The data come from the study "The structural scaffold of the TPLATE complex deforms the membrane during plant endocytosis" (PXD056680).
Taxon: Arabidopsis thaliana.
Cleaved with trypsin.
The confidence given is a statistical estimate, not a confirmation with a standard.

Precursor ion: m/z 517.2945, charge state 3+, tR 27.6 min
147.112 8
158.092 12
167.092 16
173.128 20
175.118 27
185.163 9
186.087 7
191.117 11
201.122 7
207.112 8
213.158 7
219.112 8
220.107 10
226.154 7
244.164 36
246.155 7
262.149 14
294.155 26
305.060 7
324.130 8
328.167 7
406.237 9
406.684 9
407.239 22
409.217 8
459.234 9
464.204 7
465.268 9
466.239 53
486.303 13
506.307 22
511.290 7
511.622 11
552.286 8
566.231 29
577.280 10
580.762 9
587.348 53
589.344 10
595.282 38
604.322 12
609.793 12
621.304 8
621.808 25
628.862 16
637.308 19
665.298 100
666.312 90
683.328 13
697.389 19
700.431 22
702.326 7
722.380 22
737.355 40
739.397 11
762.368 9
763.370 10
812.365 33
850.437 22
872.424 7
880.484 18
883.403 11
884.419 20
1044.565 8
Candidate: [Carbamidomethyl]-VHLVTDQLTNKPK 80%; else VH[Carbamidomethyl]LVTDQLTNKPK 5%
The doubt is over which residue is modified.
Fragment ions, taking the likeliest candidate:
m/z 587.35: y5+
m/z 244.16: y2+
m/z 294.16: b2+
m/z 506.31: b4+
m/z 407.24: b3+
m/z 722.38: b6+
m/z 700.43: y6+
m/z 850.44: b7+
m/z 697.39: y12++
m/z 628.86: y11++
m/z 486.30: y4+
m/z 511.62: p-NH3+++
m/z 589.34: b5-H2O+
m/z 406.24: y7-NH3++
m/z 147.11: y1+
m/z 1044.57: y9+
m/z 226.15: y2-H2O+
m/z 511.29: p-H2O+++